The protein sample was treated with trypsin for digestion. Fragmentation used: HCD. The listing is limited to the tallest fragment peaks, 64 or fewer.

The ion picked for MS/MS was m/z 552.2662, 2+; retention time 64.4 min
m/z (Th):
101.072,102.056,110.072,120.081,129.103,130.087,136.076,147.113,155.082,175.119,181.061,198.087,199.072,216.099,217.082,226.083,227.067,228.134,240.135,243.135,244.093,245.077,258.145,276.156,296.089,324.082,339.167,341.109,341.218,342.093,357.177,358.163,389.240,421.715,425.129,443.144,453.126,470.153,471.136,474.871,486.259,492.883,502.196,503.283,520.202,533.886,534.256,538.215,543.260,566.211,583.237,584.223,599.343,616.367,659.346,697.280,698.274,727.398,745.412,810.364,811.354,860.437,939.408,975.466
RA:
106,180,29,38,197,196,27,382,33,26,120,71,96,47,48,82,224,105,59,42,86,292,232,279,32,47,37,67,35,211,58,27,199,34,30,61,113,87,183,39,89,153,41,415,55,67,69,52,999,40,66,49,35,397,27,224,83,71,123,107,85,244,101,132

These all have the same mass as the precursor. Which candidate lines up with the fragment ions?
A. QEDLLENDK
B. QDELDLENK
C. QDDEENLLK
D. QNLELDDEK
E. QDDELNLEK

Answer: E, QDDELNLEK.

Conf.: high, 99%
Marked peaks: 101.072 [a1+]; 102.056 [immonium E]; 129.103 [y1-H2O+]; 130.087 [y1-NH3+]; 147.113 [y1+]; 216.099 [a2+]; 217.082 [internal-DE-CO]; 226.083 [b2-H2O+]; 227.067 [b2-NH3+]; 228.134 [internal-LN]; 243.135 [internal-EL]; 244.093 [b2+]; 245.077 [internal-DE]; 258.145 [y2-H2O+]; 276.156 [y2+]; 339.167 [internal-ELN-H2O]; 341.109 [b3-H2O+]; 341.218 [internal-LNL]; 342.093 [b3-NH3+]; 357.177 [internal-ELN]; 358.163 [internal-DEL]; 389.240 [y3+]; 421.715 [y7-H2O++]; 470.153 [b4-H2O+]; 471.136 [b4-NH3+]; 486.259 [y4-NH3+]; 503.283 [y4+]; 543.260 [precursor-H2O++]; 583.237 [b5-H2O+]; 584.223 [b5-NH3+]; 599.343 [y5-NH3+]; 616.367 [y5+]; 697.280 [b6-H2O+]; 727.398 [y6-H2O+]; 745.412 [y6+]; 810.364 [b7-H2O+]; 811.354 [b7-NH3+]; 860.437 [y7+]; 939.408 [b8-H2O+]; 975.466 [y8+]